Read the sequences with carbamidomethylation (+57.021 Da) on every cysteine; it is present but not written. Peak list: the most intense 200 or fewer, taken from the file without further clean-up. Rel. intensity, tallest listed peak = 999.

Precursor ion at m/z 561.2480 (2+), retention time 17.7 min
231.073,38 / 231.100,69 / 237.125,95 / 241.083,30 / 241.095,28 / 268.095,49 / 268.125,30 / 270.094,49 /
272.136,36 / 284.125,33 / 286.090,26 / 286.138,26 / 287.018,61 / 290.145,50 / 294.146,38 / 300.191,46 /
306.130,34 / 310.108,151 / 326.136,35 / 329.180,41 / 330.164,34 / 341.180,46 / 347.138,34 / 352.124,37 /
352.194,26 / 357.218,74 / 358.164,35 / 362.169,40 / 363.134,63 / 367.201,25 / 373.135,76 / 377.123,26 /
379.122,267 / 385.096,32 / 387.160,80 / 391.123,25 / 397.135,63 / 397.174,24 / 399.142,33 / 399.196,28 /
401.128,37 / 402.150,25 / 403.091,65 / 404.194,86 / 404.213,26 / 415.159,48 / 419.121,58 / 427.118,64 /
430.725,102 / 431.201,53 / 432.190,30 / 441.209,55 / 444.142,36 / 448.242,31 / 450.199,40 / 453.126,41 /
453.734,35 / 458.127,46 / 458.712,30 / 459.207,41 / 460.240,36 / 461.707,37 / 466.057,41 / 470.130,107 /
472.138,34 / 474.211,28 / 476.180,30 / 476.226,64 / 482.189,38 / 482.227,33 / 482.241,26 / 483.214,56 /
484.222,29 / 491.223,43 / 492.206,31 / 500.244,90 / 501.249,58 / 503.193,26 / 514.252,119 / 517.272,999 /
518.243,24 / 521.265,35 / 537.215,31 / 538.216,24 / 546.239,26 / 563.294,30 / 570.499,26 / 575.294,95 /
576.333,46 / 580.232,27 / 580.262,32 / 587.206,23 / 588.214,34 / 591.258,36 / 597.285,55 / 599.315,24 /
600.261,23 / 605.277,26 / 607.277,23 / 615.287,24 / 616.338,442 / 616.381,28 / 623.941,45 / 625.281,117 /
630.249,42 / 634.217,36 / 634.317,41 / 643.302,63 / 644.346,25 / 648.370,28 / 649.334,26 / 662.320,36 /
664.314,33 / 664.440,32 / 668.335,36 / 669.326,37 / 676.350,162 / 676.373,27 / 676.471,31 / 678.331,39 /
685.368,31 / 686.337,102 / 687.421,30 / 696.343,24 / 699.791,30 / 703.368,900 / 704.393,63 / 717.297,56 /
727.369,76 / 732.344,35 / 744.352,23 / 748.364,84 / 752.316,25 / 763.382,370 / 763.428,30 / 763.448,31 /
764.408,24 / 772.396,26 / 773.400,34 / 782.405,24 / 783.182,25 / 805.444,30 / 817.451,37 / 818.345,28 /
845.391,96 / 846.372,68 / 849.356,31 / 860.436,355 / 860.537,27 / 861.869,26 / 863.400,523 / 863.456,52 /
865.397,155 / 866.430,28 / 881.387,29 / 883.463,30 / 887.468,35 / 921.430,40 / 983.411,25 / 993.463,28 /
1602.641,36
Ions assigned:
290.15: y2
517.27: y4
616.34: y5
703.37: y6
352.19: y6^2
863.40: y7
419.12: b3
272.14: y2-18
387.16: y3-17
500.24: y4-17
599.32: y5-17
685.37: y6-18
686.34: y6-17
845.39: y7-18
846.37: y7-17
241.08: b2-18
587.21: b5-18
231.10: a2
391.12: a3
300.19: int SVL
347.14: int CSV
476.18: int ECSV
501.25: y4-17 iso1
Proposed sequence: EECSVLNDR, confident
Elemental formula: C43H72N14O19S; Theoretical neutral mass: 1120.4819 Da; Precursor mass error: -0.4 ppm; Share of listed intensity explained: 36%; Bonds covered: 5 of 8; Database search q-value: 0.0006; Precursor neutral mass: 1120.481 Da; Residues the ladder does not order: L6-N7, D8-R9

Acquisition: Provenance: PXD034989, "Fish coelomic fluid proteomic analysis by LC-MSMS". The proteins underwent trypsin digestion. Run on timsTOF Pro.